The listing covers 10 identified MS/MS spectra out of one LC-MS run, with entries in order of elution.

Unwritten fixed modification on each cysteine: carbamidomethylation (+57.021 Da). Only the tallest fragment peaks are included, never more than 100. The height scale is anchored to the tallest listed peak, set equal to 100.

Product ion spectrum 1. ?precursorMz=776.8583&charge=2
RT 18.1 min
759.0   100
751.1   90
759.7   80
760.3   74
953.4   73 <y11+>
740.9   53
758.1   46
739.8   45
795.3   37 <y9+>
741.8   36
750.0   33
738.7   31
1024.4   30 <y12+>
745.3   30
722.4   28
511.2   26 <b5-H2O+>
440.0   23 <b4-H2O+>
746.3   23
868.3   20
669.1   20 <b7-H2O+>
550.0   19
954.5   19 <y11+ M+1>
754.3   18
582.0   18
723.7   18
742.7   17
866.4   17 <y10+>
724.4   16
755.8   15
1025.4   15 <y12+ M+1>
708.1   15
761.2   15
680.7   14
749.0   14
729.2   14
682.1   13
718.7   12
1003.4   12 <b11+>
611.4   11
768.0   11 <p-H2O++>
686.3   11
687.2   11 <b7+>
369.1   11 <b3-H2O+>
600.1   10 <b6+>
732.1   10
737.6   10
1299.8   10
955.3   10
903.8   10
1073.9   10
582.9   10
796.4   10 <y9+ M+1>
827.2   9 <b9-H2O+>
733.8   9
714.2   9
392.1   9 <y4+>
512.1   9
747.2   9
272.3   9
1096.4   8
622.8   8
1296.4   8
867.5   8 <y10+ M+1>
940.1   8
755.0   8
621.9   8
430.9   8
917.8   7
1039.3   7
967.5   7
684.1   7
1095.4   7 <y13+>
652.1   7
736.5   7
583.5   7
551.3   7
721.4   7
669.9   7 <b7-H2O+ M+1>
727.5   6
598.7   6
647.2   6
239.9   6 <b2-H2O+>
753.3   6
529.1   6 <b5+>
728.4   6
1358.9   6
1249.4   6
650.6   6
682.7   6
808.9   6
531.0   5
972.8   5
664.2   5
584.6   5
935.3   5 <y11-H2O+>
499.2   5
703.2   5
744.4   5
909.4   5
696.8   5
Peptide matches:
- EQEAAASASSASASASK (prob. 99%)

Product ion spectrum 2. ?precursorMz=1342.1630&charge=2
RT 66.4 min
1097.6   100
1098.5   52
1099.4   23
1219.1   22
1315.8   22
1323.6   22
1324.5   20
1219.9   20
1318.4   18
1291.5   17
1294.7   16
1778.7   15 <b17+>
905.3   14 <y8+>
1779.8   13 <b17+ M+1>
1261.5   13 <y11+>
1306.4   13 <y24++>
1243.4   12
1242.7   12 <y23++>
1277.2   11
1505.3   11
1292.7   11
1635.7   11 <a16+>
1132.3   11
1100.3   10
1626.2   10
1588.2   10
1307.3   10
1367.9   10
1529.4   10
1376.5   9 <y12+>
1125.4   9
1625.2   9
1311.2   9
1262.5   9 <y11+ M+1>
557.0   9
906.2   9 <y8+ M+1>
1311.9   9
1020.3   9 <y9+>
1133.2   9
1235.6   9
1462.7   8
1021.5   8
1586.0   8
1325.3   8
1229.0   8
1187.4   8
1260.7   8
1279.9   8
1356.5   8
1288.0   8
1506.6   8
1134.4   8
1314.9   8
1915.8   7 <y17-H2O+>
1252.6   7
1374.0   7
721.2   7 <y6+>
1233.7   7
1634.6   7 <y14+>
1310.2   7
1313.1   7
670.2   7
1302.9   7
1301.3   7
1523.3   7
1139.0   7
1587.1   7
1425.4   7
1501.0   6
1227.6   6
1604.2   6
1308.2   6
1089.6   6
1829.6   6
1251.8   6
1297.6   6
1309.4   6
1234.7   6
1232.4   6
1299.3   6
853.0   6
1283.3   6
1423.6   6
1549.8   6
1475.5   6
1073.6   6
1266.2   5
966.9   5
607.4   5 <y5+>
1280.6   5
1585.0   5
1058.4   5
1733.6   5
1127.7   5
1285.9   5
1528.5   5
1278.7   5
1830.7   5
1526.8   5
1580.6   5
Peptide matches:
- AQGYSVGSSLVEEDKLDLANSLMEK (prob. 99%)

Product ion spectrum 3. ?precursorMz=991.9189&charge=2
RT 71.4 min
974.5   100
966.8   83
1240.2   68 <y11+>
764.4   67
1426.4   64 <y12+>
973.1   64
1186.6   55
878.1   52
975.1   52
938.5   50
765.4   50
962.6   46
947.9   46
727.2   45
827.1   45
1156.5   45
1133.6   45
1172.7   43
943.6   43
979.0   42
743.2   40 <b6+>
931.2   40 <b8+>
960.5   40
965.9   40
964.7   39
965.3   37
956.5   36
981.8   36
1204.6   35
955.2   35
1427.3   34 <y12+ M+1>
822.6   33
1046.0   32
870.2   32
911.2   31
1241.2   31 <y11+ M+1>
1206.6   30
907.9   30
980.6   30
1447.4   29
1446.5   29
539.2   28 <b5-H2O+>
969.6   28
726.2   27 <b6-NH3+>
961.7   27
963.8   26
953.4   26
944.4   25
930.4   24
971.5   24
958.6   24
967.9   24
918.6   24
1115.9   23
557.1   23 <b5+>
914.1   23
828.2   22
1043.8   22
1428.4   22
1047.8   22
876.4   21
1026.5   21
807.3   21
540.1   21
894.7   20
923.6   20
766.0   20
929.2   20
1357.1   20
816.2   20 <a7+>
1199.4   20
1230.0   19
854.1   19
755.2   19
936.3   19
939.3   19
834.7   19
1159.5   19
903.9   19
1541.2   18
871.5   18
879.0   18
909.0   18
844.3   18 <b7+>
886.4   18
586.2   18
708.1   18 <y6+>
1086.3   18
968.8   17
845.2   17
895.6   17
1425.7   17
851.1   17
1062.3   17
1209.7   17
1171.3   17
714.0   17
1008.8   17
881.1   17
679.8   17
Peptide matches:
- DNLTLWTSDTQDQMDEA (prob. 90%)

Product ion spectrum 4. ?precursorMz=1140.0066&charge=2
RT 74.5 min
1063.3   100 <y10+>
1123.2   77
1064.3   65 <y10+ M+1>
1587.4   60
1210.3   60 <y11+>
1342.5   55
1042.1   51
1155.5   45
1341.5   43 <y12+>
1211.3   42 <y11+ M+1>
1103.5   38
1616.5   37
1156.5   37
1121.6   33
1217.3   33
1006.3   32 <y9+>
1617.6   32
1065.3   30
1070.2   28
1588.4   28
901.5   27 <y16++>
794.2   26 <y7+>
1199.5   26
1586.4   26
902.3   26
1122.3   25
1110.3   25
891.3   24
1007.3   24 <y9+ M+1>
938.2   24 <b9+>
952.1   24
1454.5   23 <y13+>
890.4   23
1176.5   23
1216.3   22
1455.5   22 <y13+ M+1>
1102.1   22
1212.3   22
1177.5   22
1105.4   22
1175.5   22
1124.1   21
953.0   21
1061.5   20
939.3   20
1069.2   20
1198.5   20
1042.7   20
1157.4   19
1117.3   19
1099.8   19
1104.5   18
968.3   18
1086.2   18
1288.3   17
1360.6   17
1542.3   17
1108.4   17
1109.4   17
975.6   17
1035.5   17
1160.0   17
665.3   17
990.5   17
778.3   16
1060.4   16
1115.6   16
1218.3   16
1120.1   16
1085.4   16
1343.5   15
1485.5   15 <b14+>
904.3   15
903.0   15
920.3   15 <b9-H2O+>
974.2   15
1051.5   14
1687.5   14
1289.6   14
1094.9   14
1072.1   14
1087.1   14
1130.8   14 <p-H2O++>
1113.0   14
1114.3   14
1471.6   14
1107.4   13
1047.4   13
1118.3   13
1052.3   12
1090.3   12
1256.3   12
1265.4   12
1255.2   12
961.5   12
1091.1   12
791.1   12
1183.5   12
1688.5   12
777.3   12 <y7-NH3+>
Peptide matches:
- FGGDTPYSLMFGPDICGTDTK (prob. 90%)

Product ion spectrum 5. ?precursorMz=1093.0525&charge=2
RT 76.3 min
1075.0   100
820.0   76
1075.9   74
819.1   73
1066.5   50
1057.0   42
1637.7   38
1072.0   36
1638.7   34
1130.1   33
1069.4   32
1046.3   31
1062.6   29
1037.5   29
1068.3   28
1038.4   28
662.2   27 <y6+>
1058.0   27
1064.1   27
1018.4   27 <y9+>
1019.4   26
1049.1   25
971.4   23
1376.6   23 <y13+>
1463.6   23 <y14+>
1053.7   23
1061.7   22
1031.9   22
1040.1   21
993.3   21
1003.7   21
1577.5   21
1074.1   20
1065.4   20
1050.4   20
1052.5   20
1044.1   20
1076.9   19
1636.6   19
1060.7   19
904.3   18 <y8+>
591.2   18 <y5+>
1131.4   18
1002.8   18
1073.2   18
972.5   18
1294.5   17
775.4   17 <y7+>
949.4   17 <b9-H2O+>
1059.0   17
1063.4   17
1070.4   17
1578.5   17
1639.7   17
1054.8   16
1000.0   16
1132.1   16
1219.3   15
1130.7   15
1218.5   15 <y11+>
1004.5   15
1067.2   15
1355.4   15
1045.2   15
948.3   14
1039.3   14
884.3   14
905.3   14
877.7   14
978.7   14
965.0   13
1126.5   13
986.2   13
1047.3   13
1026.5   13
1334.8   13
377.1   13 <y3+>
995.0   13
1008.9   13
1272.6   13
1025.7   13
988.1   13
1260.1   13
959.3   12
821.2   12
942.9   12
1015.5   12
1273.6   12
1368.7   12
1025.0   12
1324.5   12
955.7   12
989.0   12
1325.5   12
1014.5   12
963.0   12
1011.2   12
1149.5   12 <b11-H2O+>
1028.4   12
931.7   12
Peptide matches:
- VVYFVNSGTEANELATLMAR (prob. 90%)

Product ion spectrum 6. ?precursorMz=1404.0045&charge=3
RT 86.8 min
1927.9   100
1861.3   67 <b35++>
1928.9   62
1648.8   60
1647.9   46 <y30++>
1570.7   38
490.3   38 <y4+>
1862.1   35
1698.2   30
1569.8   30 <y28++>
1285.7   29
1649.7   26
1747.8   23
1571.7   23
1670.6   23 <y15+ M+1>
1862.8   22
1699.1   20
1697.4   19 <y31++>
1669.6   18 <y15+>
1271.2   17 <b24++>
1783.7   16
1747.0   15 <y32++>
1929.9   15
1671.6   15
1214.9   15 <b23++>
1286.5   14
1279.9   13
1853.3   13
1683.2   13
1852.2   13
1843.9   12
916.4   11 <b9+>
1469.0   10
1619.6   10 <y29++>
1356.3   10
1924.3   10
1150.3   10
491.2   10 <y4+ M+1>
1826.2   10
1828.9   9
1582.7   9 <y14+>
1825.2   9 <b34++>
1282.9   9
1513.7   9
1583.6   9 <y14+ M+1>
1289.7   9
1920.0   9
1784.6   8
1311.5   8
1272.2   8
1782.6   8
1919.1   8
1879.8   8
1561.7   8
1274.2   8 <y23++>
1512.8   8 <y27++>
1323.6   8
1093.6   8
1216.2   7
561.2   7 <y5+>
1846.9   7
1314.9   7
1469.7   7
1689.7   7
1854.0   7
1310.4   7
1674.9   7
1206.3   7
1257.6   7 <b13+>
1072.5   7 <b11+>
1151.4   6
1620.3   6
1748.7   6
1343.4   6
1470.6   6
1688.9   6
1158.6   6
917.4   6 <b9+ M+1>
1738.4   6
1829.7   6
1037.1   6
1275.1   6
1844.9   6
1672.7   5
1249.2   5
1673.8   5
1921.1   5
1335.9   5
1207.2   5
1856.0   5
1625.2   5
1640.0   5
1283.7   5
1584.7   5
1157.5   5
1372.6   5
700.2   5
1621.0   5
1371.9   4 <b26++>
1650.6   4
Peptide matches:
- GADIPTYVVGVNAQDYDHDVANIISNASCTTNCLAPFVK (prob. 90%)

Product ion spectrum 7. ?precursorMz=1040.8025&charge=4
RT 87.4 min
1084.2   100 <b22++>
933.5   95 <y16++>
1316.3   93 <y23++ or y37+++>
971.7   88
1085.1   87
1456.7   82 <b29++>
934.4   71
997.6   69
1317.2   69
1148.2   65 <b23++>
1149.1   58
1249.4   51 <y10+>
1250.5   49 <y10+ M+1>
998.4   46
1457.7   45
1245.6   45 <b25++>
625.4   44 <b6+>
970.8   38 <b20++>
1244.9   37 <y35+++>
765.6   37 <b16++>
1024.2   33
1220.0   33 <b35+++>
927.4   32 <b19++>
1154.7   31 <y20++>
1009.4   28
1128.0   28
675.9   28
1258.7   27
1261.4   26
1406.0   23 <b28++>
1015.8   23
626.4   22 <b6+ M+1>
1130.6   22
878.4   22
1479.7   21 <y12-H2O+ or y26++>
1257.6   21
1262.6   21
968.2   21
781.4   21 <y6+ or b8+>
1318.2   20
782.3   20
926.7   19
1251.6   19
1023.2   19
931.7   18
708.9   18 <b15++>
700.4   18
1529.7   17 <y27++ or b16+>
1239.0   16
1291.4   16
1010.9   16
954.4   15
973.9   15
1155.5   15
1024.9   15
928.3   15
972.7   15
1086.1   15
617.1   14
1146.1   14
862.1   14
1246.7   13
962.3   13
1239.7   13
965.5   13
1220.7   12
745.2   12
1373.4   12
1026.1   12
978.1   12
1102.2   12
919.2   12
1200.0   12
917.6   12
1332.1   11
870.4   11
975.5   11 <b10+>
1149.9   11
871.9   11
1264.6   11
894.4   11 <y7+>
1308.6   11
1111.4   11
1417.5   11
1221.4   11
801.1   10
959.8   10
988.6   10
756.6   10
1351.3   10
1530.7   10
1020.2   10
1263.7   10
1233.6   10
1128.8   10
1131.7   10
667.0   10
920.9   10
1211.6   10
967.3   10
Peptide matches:
- DVDVPVVGGHAGVTILPLLSQVKPPSSFTPEEINYLTDR (prob. 99%)

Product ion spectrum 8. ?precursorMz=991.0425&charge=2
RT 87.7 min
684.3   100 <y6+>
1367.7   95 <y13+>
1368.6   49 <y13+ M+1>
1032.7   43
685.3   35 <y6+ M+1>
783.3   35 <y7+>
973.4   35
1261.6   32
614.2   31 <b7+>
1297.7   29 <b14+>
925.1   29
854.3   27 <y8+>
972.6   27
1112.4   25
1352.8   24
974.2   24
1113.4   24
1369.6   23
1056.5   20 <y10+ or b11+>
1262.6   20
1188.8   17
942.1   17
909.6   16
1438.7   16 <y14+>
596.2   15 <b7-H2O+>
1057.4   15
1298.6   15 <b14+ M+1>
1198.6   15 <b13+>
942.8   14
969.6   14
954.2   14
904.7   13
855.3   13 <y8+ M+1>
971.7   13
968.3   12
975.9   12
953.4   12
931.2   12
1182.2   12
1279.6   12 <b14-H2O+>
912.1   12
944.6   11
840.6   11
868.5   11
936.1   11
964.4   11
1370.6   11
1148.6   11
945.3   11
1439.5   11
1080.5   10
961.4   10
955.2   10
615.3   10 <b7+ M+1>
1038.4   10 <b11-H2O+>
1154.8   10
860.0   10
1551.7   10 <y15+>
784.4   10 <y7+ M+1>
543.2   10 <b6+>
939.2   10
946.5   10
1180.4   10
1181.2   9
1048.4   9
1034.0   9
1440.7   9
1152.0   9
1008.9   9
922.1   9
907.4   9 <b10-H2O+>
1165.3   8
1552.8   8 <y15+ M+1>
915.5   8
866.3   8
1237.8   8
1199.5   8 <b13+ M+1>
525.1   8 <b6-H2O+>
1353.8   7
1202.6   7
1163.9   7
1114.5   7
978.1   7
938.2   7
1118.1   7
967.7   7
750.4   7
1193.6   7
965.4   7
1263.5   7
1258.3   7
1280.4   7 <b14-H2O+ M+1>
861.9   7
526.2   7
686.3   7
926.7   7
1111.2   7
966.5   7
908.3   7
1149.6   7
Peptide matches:
- GDASVLAPTLMAAVPAILDR (prob. 90%)

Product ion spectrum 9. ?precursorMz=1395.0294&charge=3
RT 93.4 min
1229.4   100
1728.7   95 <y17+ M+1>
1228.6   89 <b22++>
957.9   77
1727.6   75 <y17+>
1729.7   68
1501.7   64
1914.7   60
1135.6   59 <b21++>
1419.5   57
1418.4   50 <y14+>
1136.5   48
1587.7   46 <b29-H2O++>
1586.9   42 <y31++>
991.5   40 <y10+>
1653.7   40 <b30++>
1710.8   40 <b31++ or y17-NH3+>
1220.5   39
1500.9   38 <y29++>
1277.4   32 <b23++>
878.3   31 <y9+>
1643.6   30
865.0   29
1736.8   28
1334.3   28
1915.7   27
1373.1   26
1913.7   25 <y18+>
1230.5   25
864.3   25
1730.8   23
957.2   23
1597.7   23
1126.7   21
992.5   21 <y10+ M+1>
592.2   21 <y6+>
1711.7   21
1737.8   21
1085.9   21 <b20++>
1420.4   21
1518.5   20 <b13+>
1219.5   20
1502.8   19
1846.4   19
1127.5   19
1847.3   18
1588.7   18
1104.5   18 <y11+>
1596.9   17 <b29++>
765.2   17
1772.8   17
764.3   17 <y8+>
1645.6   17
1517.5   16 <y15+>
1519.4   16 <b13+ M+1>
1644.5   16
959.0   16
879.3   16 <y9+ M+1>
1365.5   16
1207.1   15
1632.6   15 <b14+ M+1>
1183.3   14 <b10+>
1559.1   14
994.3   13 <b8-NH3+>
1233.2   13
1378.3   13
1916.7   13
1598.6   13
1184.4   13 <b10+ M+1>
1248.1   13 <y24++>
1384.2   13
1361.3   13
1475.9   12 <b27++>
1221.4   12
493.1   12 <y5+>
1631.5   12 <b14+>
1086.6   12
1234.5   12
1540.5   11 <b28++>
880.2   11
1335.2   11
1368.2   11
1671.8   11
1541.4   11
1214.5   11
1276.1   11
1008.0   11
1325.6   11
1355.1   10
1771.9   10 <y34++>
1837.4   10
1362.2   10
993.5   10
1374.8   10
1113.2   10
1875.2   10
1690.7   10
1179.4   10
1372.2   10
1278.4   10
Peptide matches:
- FSNYEAWLGDPTHIGPSAQVVWPIVGQEILNGDVGGGFR (prob. 99%)

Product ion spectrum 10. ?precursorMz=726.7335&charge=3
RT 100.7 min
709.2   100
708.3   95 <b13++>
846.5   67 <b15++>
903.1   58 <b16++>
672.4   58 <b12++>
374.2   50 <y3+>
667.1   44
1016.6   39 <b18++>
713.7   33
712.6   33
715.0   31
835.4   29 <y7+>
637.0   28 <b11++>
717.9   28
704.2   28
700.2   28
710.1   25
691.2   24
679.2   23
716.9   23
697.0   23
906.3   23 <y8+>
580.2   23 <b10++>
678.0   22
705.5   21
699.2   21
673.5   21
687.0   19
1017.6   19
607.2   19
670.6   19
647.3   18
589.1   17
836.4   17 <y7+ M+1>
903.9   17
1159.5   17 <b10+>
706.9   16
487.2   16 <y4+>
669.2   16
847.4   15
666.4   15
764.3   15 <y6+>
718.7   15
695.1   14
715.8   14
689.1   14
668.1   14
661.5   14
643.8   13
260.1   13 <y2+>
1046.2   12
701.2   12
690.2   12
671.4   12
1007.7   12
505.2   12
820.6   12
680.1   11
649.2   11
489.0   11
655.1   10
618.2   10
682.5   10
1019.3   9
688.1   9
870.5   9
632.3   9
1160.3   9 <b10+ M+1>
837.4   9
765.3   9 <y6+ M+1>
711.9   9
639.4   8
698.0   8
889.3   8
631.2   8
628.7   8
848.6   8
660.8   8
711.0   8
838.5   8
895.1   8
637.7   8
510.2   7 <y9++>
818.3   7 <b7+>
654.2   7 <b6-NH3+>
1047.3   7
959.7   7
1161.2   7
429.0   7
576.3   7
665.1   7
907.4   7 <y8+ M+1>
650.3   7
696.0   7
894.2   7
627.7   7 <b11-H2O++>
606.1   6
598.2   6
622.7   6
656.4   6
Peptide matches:
- VDQNTLFDLILAANYLNIK (prob. 90%)

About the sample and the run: Cleaved with trypsin. Dissociation method: CID. Fragment m/z values are accurate only to about 0.5.